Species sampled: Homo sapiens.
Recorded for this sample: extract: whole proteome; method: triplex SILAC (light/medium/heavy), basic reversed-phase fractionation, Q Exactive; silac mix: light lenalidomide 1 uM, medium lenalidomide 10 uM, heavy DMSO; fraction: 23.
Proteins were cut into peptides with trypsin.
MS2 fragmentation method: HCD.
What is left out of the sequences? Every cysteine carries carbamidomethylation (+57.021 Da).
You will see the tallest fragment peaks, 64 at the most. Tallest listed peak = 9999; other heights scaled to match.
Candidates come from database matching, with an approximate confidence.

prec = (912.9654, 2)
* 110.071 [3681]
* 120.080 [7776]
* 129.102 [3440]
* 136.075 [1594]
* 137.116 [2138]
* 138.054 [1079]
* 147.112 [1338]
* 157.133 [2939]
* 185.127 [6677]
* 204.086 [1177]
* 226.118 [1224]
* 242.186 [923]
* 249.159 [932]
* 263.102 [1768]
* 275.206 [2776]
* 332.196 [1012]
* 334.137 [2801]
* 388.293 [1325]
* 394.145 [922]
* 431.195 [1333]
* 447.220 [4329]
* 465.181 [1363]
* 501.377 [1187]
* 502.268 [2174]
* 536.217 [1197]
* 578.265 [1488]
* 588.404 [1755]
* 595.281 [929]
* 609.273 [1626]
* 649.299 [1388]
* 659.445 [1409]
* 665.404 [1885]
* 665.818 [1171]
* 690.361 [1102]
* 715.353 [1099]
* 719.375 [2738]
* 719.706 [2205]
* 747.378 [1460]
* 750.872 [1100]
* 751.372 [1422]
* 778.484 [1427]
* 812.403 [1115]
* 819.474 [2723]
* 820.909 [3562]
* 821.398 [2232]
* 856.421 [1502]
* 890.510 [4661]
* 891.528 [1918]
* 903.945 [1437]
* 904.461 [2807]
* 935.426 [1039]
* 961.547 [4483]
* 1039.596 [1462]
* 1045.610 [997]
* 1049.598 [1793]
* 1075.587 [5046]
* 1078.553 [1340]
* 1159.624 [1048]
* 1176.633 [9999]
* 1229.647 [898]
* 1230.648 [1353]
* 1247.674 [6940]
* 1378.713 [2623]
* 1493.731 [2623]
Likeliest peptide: LAFDMATNAACASLLKK (0.99)
Error: -6.1 ppm
Intensity explained: 69%
Backbone bonds with an ion: 16 of 16
From protein: Osteoclast-stimulating factor 1 (OSTF1, Q92882)
Taxon: Homo sapiens
Precursor neutral mass: 1823.916 Da
Order taken from the database: none
What each peak is:
y1	147.112
y2	275.206
y3	388.293
y4	501.377
y5	588.404
y6	659.445
y7	819.474
y8	890.510
y9	961.547
y10	1075.587
y11	1176.633
y12	1247.674
y13	1378.713
y14	1493.731
y14++	747.378
y15++	820.909
y16++	856.421
b2	185.127
b3	332.196
b4	447.220
b5	578.265
b6	649.299
b9	935.426
y1-H2O	129.102
y11-NH3	1159.624
y12-H2O	1229.647
y12-NH3	1230.648
y15-NH3++	812.403
a2	157.133
parent-NH3++	904.461
LK internal	242.186
FD internal	263.102
AFD internal	334.137
FDM internal	394.145
AFDM internal	465.181
imm. F	120.080